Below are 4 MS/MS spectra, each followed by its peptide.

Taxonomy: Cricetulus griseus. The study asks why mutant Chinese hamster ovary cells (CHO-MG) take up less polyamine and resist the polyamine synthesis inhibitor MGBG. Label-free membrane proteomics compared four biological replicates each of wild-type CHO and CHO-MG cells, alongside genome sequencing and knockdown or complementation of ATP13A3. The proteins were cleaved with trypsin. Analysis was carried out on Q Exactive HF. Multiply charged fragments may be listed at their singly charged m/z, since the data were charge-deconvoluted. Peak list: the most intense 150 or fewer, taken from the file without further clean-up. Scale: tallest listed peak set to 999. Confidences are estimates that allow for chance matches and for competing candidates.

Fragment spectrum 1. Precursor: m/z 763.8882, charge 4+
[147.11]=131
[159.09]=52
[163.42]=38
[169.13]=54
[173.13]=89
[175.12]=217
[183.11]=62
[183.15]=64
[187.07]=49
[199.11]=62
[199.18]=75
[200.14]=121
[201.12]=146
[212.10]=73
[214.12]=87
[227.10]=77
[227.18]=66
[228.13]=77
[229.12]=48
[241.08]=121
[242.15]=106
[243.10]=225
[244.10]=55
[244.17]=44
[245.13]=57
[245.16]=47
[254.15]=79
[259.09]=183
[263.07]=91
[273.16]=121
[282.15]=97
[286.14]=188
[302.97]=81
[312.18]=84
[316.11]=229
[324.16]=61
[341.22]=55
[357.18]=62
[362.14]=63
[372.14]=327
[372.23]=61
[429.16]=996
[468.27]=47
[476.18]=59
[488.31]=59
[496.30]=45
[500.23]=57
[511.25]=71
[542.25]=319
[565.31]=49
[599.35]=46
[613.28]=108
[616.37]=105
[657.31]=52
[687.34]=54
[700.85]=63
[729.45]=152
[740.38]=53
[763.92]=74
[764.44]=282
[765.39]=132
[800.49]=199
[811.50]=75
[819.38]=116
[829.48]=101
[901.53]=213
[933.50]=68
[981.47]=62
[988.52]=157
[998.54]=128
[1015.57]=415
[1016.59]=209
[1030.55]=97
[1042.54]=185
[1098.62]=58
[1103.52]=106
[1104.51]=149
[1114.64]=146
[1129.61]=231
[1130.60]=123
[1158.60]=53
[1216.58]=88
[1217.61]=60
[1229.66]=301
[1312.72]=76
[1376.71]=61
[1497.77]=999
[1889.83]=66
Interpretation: DPVRDFPFELIPEPPESGPPGPWALHR
Probability correct: 90%
Other possibilities: nothing close
Modifications: none
Fragment assignments: 175.12 y1; 312.18 y2; 496.30 y4; 228.13 y5^3+; 933.50 y8; 1030.55 y9; 700.85 y13^2+; 1497.77 y14; 1103.52 b9; 1216.58 b10; 740.38 y14-H2O^2+; 159.09 W immonium

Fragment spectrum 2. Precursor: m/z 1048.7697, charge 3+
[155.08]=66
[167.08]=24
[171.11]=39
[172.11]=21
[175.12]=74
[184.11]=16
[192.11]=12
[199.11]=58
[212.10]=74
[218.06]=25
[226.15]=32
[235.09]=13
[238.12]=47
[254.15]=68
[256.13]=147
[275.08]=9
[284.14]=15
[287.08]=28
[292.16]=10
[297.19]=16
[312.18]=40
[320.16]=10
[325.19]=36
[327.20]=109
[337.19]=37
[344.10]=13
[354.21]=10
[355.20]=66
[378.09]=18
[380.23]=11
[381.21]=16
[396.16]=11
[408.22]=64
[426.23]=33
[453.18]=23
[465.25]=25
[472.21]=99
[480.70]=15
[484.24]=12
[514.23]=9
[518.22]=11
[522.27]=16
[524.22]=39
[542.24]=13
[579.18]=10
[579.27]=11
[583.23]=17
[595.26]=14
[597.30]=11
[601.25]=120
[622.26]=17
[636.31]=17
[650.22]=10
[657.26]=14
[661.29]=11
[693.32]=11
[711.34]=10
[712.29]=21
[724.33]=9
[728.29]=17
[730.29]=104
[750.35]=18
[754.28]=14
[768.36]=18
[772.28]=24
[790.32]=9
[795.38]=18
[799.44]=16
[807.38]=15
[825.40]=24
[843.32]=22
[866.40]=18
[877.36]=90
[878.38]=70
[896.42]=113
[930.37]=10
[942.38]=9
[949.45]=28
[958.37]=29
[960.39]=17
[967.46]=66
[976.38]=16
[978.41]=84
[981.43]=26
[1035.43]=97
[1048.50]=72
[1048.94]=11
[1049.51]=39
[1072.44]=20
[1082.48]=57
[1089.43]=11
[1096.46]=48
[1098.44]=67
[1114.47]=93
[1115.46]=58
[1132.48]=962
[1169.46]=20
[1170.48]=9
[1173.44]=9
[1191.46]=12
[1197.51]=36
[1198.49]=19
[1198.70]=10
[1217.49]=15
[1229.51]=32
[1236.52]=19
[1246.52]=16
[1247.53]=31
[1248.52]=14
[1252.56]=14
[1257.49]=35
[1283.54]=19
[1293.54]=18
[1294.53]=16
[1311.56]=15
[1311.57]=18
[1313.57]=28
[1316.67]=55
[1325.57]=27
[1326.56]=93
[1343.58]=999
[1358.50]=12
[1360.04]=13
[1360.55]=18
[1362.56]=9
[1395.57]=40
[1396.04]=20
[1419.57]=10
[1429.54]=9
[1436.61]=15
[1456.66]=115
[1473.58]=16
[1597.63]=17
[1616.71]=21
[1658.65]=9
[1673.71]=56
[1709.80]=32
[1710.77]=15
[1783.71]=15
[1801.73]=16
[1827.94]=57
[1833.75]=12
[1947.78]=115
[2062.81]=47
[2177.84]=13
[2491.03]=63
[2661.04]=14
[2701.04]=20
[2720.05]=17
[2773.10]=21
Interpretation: TPGVAGGGGGGGAADDGGC[Carbamidomethyl]GC[Carbamidomethyl]LPNPGTFEEC[Carbamidomethyl]HR
Probability correct: 99%
Other possibilities: nothing close
Modifications: carbamidomethylation on C19, carbamidomethylation on C21 and carbamidomethylation on C31
Fragment assignments: 175.12 y1; 312.18 y2; 472.21 y3; 601.25 y4; 730.29 y5; 877.36 y6; 978.41 y7; 1035.43 y8; 518.22 y8^2+; 1132.48 y9; 1246.52 y10; 1343.58 y11; 1456.66 y12; 1616.71 y13; 1673.71 y14; 1833.75 y15; 1947.78 y17; 2062.81 y18; 2177.84 y19; 1089.43 y19^2+; 1217.49 y23^2+; 1360.04 y28^2+; 1395.57 y29^2+; 199.11 b2; 256.13 b3; 355.20 b4; 426.23 b5; 597.30 b8; 711.34 b10; 768.36 b11; 896.42 b13; 967.46 b14; 1082.48 b15; 1197.51 b16; 1311.56 b18; 1801.73 b22; 712.29 y5-H2O; 960.39 y7-H2O; 480.70 y7-H2O^2+; 1114.47 y9-H2O; 1115.46 y9-NH3; 1229.51 y10-NH3; 1325.57 y11-H2O; 1326.56 y11-NH3; 2701.04 y28-H2O; 2773.10 y29-NH3; 238.12 b3-H2O; 337.19 b4-H2O; 408.22 b5-H2O; 465.25 b6-H2O; 522.27 b7-H2O; 636.31 b9-H2O; 693.32 b10-H2O; 750.35 b11-H2O; 949.45 b14-H2O; 1236.52 b17-H2O; 1293.54 b18-H2O; 1783.71 b22-H2O; 171.11 a2; 327.20 a4; 155.08 internal PG; 184.11 internal PN-CO; 212.10 internal PN; 218.06 internal GC[Carbamidomethyl]; 254.15 internal PGV; 275.08 internal GGC[Carbamidomethyl]; 325.19 internal LPN; 378.09 internal C[Carbamidomethyl]GC[Carbamidomethyl]; 1360.55 y28^2+ isotope

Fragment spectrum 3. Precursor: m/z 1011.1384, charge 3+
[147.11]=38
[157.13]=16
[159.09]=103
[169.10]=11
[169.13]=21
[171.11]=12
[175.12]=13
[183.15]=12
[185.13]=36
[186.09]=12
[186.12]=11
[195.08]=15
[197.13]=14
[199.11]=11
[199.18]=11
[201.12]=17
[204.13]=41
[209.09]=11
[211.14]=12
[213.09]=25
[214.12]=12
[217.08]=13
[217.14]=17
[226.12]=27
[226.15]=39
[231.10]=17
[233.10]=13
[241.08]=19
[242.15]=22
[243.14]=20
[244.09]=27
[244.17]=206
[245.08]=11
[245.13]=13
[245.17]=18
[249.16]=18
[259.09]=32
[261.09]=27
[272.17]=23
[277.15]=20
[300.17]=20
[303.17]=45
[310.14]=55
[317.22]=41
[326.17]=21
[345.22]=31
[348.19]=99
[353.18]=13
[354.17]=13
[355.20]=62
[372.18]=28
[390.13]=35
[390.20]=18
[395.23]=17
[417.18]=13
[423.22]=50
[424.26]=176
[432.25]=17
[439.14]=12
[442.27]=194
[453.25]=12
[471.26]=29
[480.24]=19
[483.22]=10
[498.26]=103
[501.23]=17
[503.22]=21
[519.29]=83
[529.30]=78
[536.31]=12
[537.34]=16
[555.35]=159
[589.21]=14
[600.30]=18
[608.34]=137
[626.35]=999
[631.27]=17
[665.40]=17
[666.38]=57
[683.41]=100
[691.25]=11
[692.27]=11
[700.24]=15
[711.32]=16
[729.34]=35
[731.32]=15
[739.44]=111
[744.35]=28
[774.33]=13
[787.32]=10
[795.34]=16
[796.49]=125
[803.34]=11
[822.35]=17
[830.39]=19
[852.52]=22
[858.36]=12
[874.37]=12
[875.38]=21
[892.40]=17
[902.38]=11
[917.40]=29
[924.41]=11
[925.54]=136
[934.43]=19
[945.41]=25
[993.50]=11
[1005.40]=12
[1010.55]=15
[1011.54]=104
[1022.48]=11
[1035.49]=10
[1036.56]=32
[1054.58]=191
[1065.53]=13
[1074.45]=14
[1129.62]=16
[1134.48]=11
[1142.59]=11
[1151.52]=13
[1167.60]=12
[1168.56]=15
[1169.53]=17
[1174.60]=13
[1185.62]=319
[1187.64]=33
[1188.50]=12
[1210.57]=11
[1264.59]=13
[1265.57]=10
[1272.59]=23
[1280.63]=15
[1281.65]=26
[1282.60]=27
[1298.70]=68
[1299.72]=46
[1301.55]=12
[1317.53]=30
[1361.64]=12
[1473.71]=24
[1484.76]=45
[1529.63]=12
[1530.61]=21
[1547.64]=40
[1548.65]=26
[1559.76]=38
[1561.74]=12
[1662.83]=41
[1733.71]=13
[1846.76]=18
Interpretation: VNKEEETDENETEWLMEEIQLPTPK
Probability correct: 99%
Other possibilities: nothing close
Modifications: none
Fragment assignments: 147.11 y1; 244.17 y2; 345.22 y3; 442.27 y4; 555.35 y5; 683.41 y6; 796.49 y7; 925.54 y8; 1054.58 y9; 1185.62 y10; 1298.70 y11; 1484.76 y12; 214.12 b2; 471.26 b4; 600.30 b5; 729.34 b6; 830.39 b7; 945.41 b8; 1074.45 b9; 1188.50 b10; 1317.53 b11; 1547.64 b13; 1733.71 b14; 226.15 y2-H2O; 424.26 y4-H2O; 537.34 y5-H2O; 665.40 y6-H2O; 666.38 y6-NH3; 1036.56 y9-H2O; 1167.60 y10-H2O; 1035.49 y17-NH3^2+; 453.25 b4-H2O; 711.32 b6-H2O; 1529.63 b13-H2O; 1530.61 b13-NH3; 858.36 b14-H2O^2+; 186.12 a2; 171.11 internal PT-CO; 183.15 internal LP-CO; 199.11 internal PT; 211.14 internal LP; 213.09 internal ET-H2O; 217.08 internal TD; 217.14 internal LM-CO; 231.10 internal ET; 233.10 internal ME-CO; 241.08 internal EE-H2O; 242.15 internal IQ; 243.14 internal NK; 244.09 internal EN; 245.08 internal DE; 245.13 internal LM; 259.09 internal EE; 261.09 internal ME; 272.17 internal WL-CO; 300.17 internal WL; 390.13 internal MEE; 417.18 internal TEW; 501.23 internal NKEE; 503.22 internal LMEE; 159.09 W immonium; 245.17 y2 isotope; 1548.65 b13 isotope

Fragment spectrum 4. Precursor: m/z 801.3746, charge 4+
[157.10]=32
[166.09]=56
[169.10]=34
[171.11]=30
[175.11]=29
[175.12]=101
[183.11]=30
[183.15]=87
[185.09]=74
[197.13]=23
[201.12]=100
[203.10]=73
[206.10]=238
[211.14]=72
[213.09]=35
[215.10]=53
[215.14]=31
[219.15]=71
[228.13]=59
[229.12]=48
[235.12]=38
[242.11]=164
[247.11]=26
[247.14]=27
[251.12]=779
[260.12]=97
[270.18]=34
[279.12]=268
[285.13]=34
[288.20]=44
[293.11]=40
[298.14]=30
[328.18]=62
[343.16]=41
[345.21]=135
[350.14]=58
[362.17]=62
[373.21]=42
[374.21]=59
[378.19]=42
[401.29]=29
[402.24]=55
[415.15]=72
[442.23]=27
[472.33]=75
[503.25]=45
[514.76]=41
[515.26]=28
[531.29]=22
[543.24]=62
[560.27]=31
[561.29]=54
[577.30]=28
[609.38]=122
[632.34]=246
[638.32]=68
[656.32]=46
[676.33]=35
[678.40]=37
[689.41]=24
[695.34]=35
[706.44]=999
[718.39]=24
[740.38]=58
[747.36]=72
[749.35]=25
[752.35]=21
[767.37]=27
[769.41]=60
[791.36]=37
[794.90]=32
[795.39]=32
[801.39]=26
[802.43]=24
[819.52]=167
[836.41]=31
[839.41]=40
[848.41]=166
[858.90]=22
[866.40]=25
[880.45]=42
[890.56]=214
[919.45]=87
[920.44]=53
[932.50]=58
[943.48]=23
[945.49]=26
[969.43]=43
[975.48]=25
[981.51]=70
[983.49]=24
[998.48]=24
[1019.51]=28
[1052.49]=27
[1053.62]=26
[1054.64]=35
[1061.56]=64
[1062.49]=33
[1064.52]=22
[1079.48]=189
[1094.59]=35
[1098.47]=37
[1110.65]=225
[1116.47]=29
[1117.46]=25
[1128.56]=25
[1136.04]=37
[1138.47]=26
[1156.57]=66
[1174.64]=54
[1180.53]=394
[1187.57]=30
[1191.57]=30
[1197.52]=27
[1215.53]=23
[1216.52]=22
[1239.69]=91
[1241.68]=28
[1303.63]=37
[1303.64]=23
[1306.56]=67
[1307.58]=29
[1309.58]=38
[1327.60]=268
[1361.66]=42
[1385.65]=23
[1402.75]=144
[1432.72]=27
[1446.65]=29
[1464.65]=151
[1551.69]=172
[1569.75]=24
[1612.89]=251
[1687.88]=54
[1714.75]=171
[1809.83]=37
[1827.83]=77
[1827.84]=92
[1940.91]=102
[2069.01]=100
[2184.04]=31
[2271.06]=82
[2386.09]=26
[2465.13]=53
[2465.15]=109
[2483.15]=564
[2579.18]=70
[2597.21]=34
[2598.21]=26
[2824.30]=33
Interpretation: MFVDLNPDSDKIIYSHFTC[Carbamidomethyl]ATDTENIR
Probability correct: 99%
Other possibilities: nothing close
Modifications: carbamidomethylation on C19
Fragment assignments: 175.12 y1; 288.20 y2; 402.24 y3; 531.29 y4; 632.34 y5; 747.36 y6; 848.41 y7; 919.45 y8; 1079.48 y9; 1180.53 y10; 1327.60 y11; 1464.65 y12; 1551.69 y13; 1714.75 y14; 1827.83 y15; 1940.91 y16; 2069.01 y17; 2184.04 y18; 2271.06 y19; 1136.04 y19^2+; 2386.09 y20; 2483.15 y21; 2597.21 y22; 866.40 y22^3+; 279.12 b2; 378.19 b3; 1309.58 y11-H2O; 1446.65 y12-H2O; 1809.83 y15-H2O; 2465.15 y21-H2O; 2579.18 y22-H2O; 1116.47 b10-H2O; 251.12 a2; 185.09 internal PD-CO; 201.12 internal DL-CO; 213.09 internal PD; 215.10 internal VD; 219.15 internal FV-CO; 228.13 internal LN; 229.12 internal DL; 247.14 internal FV; 285.13 internal HF; 343.16 internal DLN; 362.17 internal FVD; 415.15 internal PDSD; 442.23 internal VDLN; 543.24 internal PDSDK; 656.32 internal PDSDKI; 2598.21 y22 isotope